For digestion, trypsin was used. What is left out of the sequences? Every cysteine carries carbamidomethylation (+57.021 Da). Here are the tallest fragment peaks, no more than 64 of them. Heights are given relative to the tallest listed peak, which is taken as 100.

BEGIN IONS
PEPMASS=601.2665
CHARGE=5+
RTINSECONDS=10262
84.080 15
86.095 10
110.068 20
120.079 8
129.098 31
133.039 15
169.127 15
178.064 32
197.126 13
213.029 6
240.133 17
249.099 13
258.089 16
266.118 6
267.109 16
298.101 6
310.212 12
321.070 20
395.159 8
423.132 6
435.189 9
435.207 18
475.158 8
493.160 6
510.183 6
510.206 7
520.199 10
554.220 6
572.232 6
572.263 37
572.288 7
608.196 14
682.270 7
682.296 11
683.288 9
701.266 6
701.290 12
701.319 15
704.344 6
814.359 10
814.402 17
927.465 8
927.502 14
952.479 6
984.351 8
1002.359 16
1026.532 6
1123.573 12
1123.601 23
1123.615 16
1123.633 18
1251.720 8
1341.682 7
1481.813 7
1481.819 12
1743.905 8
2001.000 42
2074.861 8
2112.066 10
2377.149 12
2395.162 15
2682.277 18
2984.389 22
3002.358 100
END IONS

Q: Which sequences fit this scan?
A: CCTADEHQPCFDTEKPVLIEHCQK
Est. probability: 99%

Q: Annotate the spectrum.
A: 3002.358 [p], 2001.000 [y16], 572.263 [y4], 1123.601 [y9], 321.070 [b2], 435.207 [y3], 2682.277 [y22], 814.402 [y6], 1002.359 [b8], 84.080 [Imm-K-NH3], 133.039 [a1], 2395.162 [y19], 608.196 [b5], 701.290 [y5], 2377.149 [y19-H2O], 2112.066 [y17-NH3], 86.095 [Imm-L/I], 520.199 [internal-PCFD], 683.288 [y5-H2O], 1743.905 [y14], 120.079 [Imm-F], 984.351 [b8-H2O], 1251.720 [y10], 927.465 [y7], 475.158 [b4-H2O], 1341.682 [y22(2+)], 510.206 [internal-DEHQ], 1481.813 [y12], 493.160 [b4], 1026.532 [y8], 952.479 [y15(2+)]

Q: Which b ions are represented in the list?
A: b2, b4, b5 and b8.

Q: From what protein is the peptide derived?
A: Albumin A (alb-a, P08759), residues 580 to 603 (shared; other genes: 3).

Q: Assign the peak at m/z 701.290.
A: The peak at m/z 701.290 comes from y5, that is, the last 5 residues (EHCQK), charge 1+.